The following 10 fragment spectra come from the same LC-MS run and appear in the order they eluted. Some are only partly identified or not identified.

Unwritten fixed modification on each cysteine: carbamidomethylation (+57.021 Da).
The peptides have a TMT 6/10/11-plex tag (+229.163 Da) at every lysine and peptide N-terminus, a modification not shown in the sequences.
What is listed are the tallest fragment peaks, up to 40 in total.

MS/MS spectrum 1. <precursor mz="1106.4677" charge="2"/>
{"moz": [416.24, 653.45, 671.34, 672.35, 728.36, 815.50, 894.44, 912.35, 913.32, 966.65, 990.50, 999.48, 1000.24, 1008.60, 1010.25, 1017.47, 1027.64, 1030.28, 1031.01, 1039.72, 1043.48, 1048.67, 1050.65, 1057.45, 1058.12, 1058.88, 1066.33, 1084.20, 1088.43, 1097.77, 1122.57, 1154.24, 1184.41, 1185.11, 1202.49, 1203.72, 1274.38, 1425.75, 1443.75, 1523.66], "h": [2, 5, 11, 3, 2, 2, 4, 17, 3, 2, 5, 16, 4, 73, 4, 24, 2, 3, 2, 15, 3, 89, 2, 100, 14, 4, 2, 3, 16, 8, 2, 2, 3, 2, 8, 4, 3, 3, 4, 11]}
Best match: SGERSGYS(ph)S(ph)PGSPGTPGSR - doubtful; or SGERS(ph)GYS(ph)SPGSPGTPGSR - doubtful; or SGERS(ph)GYSS(ph)PGSPGTPGSR - doubtful; or S(ph)GERSGYS(ph)SPGSPGTPGSR - doubtful
What each peak is for the leading candidate: y4 at 416.24, y7-H2O at 653.45, y7 at 671.34, y7 isotope at 672.35, y9 at 815.50, y10-H2O at 894.44, y10 at 912.35, y10 isotope at 913.32, b7 at 966.65, parent-H3PO4^2 at 1057.45, parent-H2O^2 at 1097.77, b9-H3PO4 at 1202.49, b12-H3PO4 at 1443.75, b12-H2O at 1523.66

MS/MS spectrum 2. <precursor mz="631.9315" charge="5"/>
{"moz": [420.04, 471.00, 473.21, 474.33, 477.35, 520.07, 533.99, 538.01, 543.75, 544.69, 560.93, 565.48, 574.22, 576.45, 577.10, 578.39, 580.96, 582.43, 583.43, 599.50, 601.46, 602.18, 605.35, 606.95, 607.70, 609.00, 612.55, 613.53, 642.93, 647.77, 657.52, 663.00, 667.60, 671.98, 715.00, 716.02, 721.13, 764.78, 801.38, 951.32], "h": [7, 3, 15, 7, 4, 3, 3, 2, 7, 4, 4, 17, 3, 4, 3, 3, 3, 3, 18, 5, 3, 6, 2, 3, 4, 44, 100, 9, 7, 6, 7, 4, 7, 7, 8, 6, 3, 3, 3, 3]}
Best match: ATTDNS(ph)PSSKAEDGPAKEEPK - leaning; or ATTDNSPS(ph)SKAEDGPAKEEPK - doubtful; or ATTDNSPSS(ph)KAEDGPAKEEPK - doubtful; or AT(ph)TDNSPSSKAEDGPAKEEPK - doubtful
Source protein: Neuromodulin (Gap43, P06837)
Location: 137-157
What each peak is for the leading candidate: y2 at 473.21, y2 isotope at 474.33, parent-H3PO4^5 at 612.55, y9^2 or y14-H2O^3 at 715.00, b6-H3PO4 at 801.38

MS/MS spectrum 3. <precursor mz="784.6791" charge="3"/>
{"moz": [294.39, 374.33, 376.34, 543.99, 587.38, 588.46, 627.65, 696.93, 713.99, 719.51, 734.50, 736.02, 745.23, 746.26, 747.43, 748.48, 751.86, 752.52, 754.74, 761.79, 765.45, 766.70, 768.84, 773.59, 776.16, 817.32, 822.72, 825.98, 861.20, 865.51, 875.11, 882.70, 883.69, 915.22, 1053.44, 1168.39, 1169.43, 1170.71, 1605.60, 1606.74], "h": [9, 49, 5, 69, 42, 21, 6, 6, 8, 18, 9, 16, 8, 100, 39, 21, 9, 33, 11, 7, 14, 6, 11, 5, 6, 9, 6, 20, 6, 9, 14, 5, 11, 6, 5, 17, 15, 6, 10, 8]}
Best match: SETS(ph)SNPSS(ph)PEICPNK - doubtful; or S(ph)ETSSNPSS(ph)PEICPNK - doubtful; or SET(ph)SSNPSS(ph)PEICPNK - doubtful; or SETSS(ph)NPSS(ph)PEICPNK - doubtful
What each peak is for the leading candidate: y3^2 at 294.39, y4^2 at 374.33, y1 at 376.34, y7^2 at 543.99, y3 at 587.38, y3 isotope at 588.46, y8^2 at 627.65, y10^2 at 719.51, b12-H3PO4^2 at 754.74, y11^2 at 776.16, b6-H3PO4 at 817.32, b14-H3PO4^2 at 882.70, b13^2 at 883.69, b6 at 915.22, b9-H3PO4 at 1168.39, b9-H3PO4 isotope at 1169.43, b12 at 1605.60, b12 isotope at 1606.74

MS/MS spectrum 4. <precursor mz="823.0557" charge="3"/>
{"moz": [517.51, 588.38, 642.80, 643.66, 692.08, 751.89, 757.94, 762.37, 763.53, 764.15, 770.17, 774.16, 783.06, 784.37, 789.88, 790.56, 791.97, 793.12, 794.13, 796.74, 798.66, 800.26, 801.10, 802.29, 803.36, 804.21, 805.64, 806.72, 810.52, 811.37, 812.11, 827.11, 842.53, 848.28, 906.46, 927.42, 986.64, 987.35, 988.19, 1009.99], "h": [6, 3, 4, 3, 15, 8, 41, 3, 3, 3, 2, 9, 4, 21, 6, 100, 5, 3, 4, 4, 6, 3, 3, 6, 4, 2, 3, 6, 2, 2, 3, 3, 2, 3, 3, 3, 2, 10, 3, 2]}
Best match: DGDSGSLGS(ph)PSASRES(ph)LVK - doubtful; or DGDSGSLGS(ph)PSAS(ph)RESLVK - doubtful; or DGDSGSLGS(ph)PS(ph)ASRESLVK - doubtful; or DGDS(ph)GSLGSPSAS(ph)RESLVK - doubtful
What each peak is for the leading candidate: y3 at 588.38, y10^2 at 692.08, parent-H3PO4^3 at 790.56, b9-H3PO4 at 987.35, b9-H3PO4 isotope at 988.19

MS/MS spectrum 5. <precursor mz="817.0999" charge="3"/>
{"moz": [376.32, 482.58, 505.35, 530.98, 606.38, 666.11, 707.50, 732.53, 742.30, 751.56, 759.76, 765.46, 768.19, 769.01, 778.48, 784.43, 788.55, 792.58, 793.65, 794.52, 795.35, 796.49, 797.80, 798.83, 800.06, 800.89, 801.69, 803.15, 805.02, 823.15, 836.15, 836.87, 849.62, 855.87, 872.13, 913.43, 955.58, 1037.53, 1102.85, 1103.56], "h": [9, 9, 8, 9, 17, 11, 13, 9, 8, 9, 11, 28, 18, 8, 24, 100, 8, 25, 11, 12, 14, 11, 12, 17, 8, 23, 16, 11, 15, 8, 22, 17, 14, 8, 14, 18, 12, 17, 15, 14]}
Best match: GISLS(ph)HQNLAAQAAATTEK - tentative; or GIS(ph)LSHQNLAAQAAATTEK - doubtful
Source protein: Capping protein inhibiting regulator of actin like (Cracdl, F7B0R9)
Location: 597-615
What each peak is for the leading candidate: y1 at 376.32, y2 at 505.35, y3 at 606.38, b10^2 at 666.11, y4 at 707.50, b12^2 at 765.46, y5 at 778.48, parent-H3PO4^3 at 784.43, b13^2 at 800.89, b15-H3PO4^2 at 823.15, b14^2 at 836.87, y6 at 849.62, b15^2 at 872.13, b18^2 at 1037.53

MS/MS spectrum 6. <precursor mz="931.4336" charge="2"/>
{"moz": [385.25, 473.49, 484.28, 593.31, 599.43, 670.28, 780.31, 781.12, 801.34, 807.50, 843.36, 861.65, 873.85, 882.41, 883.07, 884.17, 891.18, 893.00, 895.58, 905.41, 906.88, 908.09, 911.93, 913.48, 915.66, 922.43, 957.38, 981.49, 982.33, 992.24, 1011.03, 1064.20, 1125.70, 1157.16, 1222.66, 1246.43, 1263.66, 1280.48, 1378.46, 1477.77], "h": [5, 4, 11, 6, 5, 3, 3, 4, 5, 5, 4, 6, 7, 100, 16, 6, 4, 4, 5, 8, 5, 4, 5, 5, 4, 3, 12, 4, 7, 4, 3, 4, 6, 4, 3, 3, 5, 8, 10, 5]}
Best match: MYS(ph)VDGVSDDVPIR - confident
Mods: phosphorylation on S3
Source protein: NMDA receptor synaptonuclear signaling and neuronal migration factor (Nsmf, Q99NF2)
Location: 204-217
What each peak is: y3 at 385.25, y4 at 484.28, b3-H3PO4 at 593.31, y5 at 599.43, y7 at 801.34, b5-H3PO4 at 807.50, parent-H3PO4^2 at 882.41, b5 at 905.41, parent-H2O^2 at 922.43, y9 at 957.38, b9 at 1263.66, b10-H3PO4 at 1280.48, b10 at 1378.46, b11 at 1477.77

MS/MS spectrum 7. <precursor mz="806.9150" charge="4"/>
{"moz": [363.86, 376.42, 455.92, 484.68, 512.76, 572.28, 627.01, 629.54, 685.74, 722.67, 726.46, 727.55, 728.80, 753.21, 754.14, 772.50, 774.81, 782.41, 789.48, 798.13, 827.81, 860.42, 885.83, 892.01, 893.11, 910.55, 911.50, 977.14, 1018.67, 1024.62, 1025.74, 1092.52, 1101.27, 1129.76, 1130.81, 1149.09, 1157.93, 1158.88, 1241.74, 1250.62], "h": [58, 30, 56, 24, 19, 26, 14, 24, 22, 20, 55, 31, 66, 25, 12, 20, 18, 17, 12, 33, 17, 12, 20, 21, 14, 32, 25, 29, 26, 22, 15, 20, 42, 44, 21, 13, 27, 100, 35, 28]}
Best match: GPRPGSLDY(ph)SSGEGLGLTFGGPSPGPVK - tentative; or GPRPGSLDYSS(ph)GEGLGLTFGGPSPGPVK - doubtful; or GPRPGSLDYS(ph)SGEGLGLTFGGPSPGPVK - doubtful; or GPRPGS(ph)LDYSSGEGLGLTFGGPSPGPVK - doubtful
Source protein: SH3 and multiple ankyrin repeat domains protein 3 (Shank3, Q4ACU6)
Location: 990-1017
What each peak is for the leading candidate: y5^2 at 363.86, y1 at 376.42, y7^2 at 455.92, y9^2 at 512.76, y3 at 572.28, b9^2 at 627.01, y4 at 629.54, y5 at 726.46, y5 isotope at 727.55, y15-H2O^2 or b13-H2O^2 at 798.13, b15^2 at 892.01, y7 at 910.55, b17^2 at 977.14, b18-H2O^2 at 1018.67, y9 at 1024.62, y9 isotope at 1025.74, b19^2 at 1101.27, b20^2 at 1129.76, b21-H2O^2 at 1149.09

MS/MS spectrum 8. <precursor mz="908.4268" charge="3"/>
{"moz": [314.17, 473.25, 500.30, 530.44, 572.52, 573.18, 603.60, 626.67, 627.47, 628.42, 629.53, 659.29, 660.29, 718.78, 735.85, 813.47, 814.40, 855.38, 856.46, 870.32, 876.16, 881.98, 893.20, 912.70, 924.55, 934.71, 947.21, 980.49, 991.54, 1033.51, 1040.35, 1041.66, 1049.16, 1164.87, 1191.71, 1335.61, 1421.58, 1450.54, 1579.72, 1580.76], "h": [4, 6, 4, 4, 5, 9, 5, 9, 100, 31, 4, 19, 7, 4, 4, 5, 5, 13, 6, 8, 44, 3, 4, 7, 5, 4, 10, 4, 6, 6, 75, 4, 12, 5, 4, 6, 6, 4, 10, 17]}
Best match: DQGEPVS(ph)PSEDEPFSWPGPK - fairly confident; or DQGEPVSPS(ph)EDEPFSWPGPK - doubtful
Mods: phosphorylation on S7
Source protein: Rho GTPase-activating protein 21 (Arhgap21, Q6DFV3)
Location: 36-55
What each peak is for the leading candidate: y4^2 at 314.17, y8^2 at 573.18, y4 at 627.47, y4 isotope at 628.42, b4 at 659.29, b4 isotope at 660.29, y5 at 813.47, b6 at 855.38, b6 isotope at 856.46, parent-H3PO4^3 at 876.16, b14^2 at 912.70, b7-H3PO4 at 924.55, b15-H2O^2 at 947.21, b16-H2O^2 at 1040.35, b16^2 at 1049.16, b10 at 1335.61, b11 at 1450.54, b12 at 1579.72

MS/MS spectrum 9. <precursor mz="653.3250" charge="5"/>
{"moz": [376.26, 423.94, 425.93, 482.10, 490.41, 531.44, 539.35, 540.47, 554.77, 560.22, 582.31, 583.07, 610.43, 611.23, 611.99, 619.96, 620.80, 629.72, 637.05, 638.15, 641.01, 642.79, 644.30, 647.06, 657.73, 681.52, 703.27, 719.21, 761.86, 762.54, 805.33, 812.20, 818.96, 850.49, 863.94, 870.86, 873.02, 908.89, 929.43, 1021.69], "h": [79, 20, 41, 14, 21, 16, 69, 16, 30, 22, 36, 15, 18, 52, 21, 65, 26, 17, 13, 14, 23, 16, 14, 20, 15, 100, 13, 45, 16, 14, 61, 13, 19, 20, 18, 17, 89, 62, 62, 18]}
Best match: EHSNEHVTES(ph)VADLLALEEPVDYK - leaning; or EHSNEHVT(ph)ESVADLLALEEPVDYK - doubtful; or EHS(ph)NEHVTESVADLLALEEPVDYK - doubtful
Source protein: Sodium-dependent neutral amino acid transporter SLC6A17 (Slc6a17, Q8BJI1)
Location: 11-34
What each peak is for the leading candidate: y1 at 376.26, y5^2 at 425.93, y6^2 at 490.41, y2 at 539.35, y2 isotope at 540.47, y7^2 at 554.77, b8^2 or b13^3 at 582.31, b14^3 at 619.96, b9^2 or y9^2 at 647.06, b10-H3PO4^2 or b16^3 at 681.52, b17^3 at 719.21, b19^3 at 805.33, y5 at 850.49, b13-H2O^2 at 863.94, b13^2 at 873.02, b22^3 at 908.89, b14^2 at 929.43, b16^2 at 1021.69

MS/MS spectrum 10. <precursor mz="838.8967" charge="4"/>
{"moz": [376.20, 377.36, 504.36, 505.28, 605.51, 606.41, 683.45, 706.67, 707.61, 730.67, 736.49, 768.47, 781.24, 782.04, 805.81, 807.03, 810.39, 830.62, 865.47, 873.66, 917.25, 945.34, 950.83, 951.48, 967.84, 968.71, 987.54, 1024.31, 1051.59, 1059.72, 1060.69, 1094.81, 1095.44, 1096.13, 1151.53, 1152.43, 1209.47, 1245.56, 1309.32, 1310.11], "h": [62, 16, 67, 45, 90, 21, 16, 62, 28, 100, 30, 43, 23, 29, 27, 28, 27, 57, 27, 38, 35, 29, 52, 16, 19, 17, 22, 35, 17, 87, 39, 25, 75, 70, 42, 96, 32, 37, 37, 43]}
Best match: SEPSS(ph)PDHGSSAIEQDLAALDAEMTQK - tentative; or SEPS(ph)SPDHGSSAIEQDLAALDAEMTQK - doubtful; or SEPSSPDHGSS(ph)AIEQDLAALDAEMTQK - doubtful; or S(ph)EPSSPDHGSSAIEQDLAALDAEMTQK - doubtful
What each peak is for the leading candidate: y1 at 376.20, y1 isotope at 377.36, y2 at 504.36, y3 at 605.51, y3 isotope at 606.41, y4 at 736.49, b13^2 at 781.24, y5 at 865.47, b16^2 at 967.84, b17^2 at 1024.31, y7 at 1051.59, b18^2 at 1059.72, b19^2 at 1095.44, b20^2 at 1151.53, b21^2 at 1209.47, b23^2 at 1309.32

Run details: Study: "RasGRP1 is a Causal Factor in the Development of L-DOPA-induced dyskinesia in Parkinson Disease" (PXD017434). Sampled organism(s): Mus musculus. The study asks how striatal RasGRP1 contributes to L-DOPA-induced dyskinesia in a 6-hydroxydopamine lesioned mouse model of Parkinson disease. Striatum from wild type and RasGRP1 knockout mice treated with L-DOPA was analysed by TMT-labelled phosphoproteomics, with both genotypes multiplexed in each plex. Sample details: material: striatum; treatment: L-DOPA; extract: phosphopeptide enrichment (Fe-NTA). For digestion, trypsin was used. Spectra from Orbitrap Fusion, fragmentation method CID. Fragment m/z values are accurate only to about 0.5.